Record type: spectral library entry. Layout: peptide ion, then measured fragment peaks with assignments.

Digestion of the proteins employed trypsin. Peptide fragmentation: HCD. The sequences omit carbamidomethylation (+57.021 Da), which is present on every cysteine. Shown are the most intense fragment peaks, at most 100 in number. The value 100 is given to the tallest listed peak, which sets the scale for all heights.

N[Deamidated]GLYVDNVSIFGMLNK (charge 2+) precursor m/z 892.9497
150.945: 23.2
235.144: 30.2
258.146: 34.7 (a3)
261.160: 41.0 (y2)
286.140: 100.0 (b3)
374.238: 28.4 (y3)
421.209: 77.2 (a4)
449.202: 37.9 (b4)
548.264: 34.1 (b5)
562.306: 60.9 (y5)
709.369: 39.5 (y6)
718.626: 26.0
808.917: 31.0
859.878: 30.6
909.486: 96.5 (y8)
1122.594: 31.2 (y10)
1123.618: 35.4
1236.340: 32.9
1237.625: 91.1 (y11)
1238.597: 33.3
1336.677: 59.5 (y12)
1499.743: 40.5 (y13)
Reliability: 95%